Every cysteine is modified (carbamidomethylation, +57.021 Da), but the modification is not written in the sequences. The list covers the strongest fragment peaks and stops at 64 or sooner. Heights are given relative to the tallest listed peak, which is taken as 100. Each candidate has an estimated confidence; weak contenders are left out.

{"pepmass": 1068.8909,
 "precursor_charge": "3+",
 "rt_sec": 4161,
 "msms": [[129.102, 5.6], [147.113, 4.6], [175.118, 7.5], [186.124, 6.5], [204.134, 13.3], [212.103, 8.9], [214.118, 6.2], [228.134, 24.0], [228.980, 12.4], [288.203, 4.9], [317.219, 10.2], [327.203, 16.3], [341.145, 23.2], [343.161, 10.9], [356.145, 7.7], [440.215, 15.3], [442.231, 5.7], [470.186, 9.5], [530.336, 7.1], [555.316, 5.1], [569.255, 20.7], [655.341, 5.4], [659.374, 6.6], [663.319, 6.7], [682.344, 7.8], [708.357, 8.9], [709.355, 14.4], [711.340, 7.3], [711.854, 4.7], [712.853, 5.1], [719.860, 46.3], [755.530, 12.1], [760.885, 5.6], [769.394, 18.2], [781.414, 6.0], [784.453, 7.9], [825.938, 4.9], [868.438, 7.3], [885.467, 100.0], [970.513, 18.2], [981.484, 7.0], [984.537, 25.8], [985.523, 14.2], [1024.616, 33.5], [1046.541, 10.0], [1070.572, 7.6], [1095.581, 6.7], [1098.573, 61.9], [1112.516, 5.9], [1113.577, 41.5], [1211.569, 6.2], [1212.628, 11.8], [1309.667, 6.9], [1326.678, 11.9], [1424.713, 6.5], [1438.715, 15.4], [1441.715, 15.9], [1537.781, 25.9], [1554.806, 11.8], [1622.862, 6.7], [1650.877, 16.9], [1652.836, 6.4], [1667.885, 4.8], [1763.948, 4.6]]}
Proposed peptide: INVMGLRGEQPNEVILDNVEVPEENVLGK
Match confidence: almost certain
Bonds covered: 19 of 28; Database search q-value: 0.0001; Residues whose order the peaks leave open: I1-N2, M4-R7, G8-E9, P11-N12, N18-V19, P22-E23, N25-V26
Peaks accounted for:
129.102: y1-18
147.113: y1
186.124: y2-18
204.134: y2
212.103: int(PN)
214.118: int(NV)
228.134: b2
317.219: y3
327.203: b3
341.145: int(PNE)
343.161: int(NEV)
356.145: int(PEE)
440.215: int(PNEV)
442.231: int(LDNV)
470.186: int(PEEN)
530.336: y5
569.255: int(PEENV)
655.341: b12(2+)
659.374: y6
682.344: int(PEENVL)
711.340: b13-17(2+)
712.853: y13-17(2+)
719.860: b13(2+)
760.885: b14-17(2+)
769.394: b14(2+)
784.453: b7
825.938: b15(2+)
868.438: y8-17
885.467: y8
970.513: b9
984.537: y9
1046.541: b19(2+)
1070.572: a10
1095.581: y10-18
1098.573: b10
1113.577: y10
1309.667: b12
1326.678: y12
1438.715: b13
1441.715: y13
1537.781: b14
1554.806: y14
1622.862: a15
1650.877: b15
1667.885: y15
1763.948: b16

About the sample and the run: Sample conditions: organism: Metallosphaera javensis; material: whole cells; treatment: none (host monoculture). Digestion: trypsin. Recorded with HCD fragmentation (instrument: Orbitrap Exploris 480).